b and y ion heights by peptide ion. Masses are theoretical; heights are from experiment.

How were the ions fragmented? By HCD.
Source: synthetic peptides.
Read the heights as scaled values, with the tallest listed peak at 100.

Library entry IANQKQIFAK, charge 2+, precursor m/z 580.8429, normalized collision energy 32
147.11; 48 y1
185.13; 33 b2
218.15; 37 y2
299.17; 15 b3
365.22; 32 y3
427.23; 5 b4
431.76; 5 y7++
472.27; 6 b8++
478.30; 16 y4
488.78; 45 y8++
524.30; 100 y9++
555.32; 4 b5
606.36; 22 y5
683.38; 20 b6
734.46; 36 y6
796.47; 14 b7
862.51; 17 y7
943.54; 10 b8
976.56; 37 y8
1014.57; 5 b9
1047.59; 16 y9

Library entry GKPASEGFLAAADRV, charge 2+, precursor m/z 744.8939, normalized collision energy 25
186.12; 12 b2
274.19; 3 y2
354.21; 2 b4
441.25; 1 b5
460.25; 2 y4
531.29; 4 y5
570.29; 3 b6
602.33; 6 y6
652.34; 100 y13++
686.35; 2 b14++
715.41; 5 y7
716.38; 2 y14++
774.38; 2 b8
862.48; 2 y8
887.46; 2 b9
919.50; 8 y9
958.50; 2 b10
1048.54; 3 y10
1135.57; 7 y11
1206.61; 3 y12
1303.66; 13 y13

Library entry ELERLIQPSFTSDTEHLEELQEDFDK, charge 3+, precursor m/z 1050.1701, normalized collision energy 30
147.11; 28 y1
243.13; 2 b2
262.14; 37 y2
372.18; 3 b3
409.21; 44 y3
441.76; 3 b7++
524.24; 31 y4
528.28; 7 b4
533.80; 2 b9++
641.36; 8 b5
653.28; 21 y5
701.37; 2 b12++
701.83; 36 y11++
754.45; 31 b6
766.35; 3 y12++
781.34; 18 y6
816.87; 16 y13++
882.50; 100 b7
894.42; 20 y7
917.90; 3 y15++
942.46; 43 b16++
968.43; 11 y16++
999.00; 20 b17++
1023.46; 23 y8
1063.52; 30 b18++
1066.59; 14 b9
1128.04; 32 b19++
1134.00; 18 y19++
1152.51; 47 y9
1184.59; 20 b20++
1213.66; 10 b10
1248.62; 17 b21++
1265.59; 32 y10
1313.14; 9 b22++
1314.71; 10 b11
1370.65; 15 b23++
1401.74; 3 b12
1402.65; 15 y11
1516.76; 21 b13
1746.85; 14 b15

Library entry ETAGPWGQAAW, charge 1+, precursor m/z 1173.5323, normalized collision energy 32
205.10; 65 y1
231.10; 8 b2
276.13; 49 y2
347.17; 22 y3
359.16; 43 b4
456.21; 22 b5
475.23; 16 y4
532.25; 16 y5
642.29; 62 b6
699.31; 84 b7
718.33; 14 y6
815.38; 100 y7
827.37; 70 b8
872.40; 49 y8
898.41; 68 b9
969.44; 30 b10

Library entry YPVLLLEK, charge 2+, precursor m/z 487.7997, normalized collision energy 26
147.11; 4 y1
261.12; 10 b2
276.16; 2 y2
357.74; 1 y6++
360.19; 3 b3
389.24; 3 y3
406.27; 100 y7++
473.28; 1 b4
502.32; 5 y4
586.36; 1 b5
615.41; 17 y5
699.44; 1 b6
714.48; 29 y6
811.53; 27 y7
828.49; 1 b7

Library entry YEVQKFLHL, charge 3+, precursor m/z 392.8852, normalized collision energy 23
132.10; 97 y1
269.16; 18 y2
293.11; 34 b2
382.24; 12 y3
392.18; 7 b3
442.77; 63 y7++
507.29; 100 y8++
529.31; 23 y4
657.41; 29 y5
785.47; 10 y6

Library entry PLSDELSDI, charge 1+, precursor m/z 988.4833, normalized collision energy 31
211.14; 43 b2
298.18; 49 b3
334.16; 9 y3
413.20; 77 b4
542.25; 100 b5
655.33; 48 b6
742.36; 13 b7
857.39; 41 b8